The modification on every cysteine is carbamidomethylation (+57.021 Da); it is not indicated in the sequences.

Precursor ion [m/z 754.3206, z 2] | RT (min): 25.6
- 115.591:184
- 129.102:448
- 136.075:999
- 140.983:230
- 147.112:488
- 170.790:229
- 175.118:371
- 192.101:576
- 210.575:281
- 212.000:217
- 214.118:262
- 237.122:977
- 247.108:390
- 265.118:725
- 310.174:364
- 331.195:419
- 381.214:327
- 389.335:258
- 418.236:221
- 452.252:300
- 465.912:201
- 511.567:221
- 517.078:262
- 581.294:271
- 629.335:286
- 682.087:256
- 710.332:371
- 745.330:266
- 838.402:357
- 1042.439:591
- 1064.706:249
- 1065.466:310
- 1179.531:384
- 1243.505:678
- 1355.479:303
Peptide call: YTSNGM[Oxidation]QEEAAYK
Confidence: 99%
Elemental formula: C63H94N16O25S | Calculated mass: 1506.6297 Da | Mass error: -2.0 ppm | Share of listed intensity explained: 60% | Backbone bonds with an ion: 9 of 12 | Stretches of unproven order: Y1-T2, S3-N4, G5-M6
Peak identities:
m/z 129.102: y1-H2O
m/z 136.075: Imm-Y
m/z 147.112: y1
m/z 237.122: a2
m/z 247.108: b2-H2O
m/z 265.118: b2
m/z 310.174: y2
m/z 381.214: y3
m/z 452.252: y4
m/z 581.294: y5
m/z 710.332: y6
m/z 745.330: parent-H2O^2
m/z 838.402: y7
m/z 1042.439: y9
m/z 1179.531: y11-CH4SO
m/z 1243.505: y11

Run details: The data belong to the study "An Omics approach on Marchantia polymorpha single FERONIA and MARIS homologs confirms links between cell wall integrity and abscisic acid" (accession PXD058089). The biological source of the sample is Marchantia polymorpha. Sample details: run type: fraction series; material: thallus with rhizoids; pooled conditions: Tak-1, Tak-2, Mpfer-1, Mpmri-1; extract: strong cation exchange fractionation; fraction: SCX fraction 5. For digestion, trypsin was used. Mass spectrometer: Q Exactive Plus. Fragmentation method: HCD.